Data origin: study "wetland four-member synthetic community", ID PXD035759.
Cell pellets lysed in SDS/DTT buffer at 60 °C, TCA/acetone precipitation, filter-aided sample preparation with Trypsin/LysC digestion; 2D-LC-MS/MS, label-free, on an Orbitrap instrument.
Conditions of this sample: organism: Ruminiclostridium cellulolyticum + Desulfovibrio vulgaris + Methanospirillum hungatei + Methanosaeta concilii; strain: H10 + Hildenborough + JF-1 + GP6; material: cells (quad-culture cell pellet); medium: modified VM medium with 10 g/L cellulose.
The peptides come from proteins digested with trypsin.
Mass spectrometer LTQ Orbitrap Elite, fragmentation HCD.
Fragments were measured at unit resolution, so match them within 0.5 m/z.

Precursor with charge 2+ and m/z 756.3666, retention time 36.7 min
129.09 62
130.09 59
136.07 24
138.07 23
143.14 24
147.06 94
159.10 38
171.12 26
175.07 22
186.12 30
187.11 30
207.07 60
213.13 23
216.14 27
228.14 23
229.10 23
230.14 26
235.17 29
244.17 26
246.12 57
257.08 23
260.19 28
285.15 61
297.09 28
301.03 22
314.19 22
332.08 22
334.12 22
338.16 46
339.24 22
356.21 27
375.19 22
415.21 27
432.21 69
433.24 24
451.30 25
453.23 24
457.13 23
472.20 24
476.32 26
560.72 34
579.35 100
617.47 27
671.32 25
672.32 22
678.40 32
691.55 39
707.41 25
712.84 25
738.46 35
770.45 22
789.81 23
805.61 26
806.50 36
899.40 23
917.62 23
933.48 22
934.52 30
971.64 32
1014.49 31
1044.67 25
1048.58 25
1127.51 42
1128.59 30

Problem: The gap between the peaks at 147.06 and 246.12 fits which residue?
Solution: A difference of 99.06 is observed; it matches valine (V), residue mass 99.07.

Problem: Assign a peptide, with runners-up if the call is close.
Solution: FSDNNQQVFWVK 99%

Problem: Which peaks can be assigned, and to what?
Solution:
147.06: y1
246.12: y2
432.21: y3
579.35: y4
678.40: y5
806.50: y6
934.52: y7
1048.58: y8
235.17: b2
933.48: b8
129.09: y1-H2O
228.14: y2-H2O
415.21: y3-NH3
332.08: b3-H2O
207.07: a2
159.10: imm W
433.24: y3 13C

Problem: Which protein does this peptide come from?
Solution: Signal peptidase I (Ccel_2462, B8I626, Ruminiclostridium cellulolyticum), residues 97 to 108.

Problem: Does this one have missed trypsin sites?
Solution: It has none.

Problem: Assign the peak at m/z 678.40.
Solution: m/z 678.40: y5, the last 5 residues (VFWVK), charge 1+.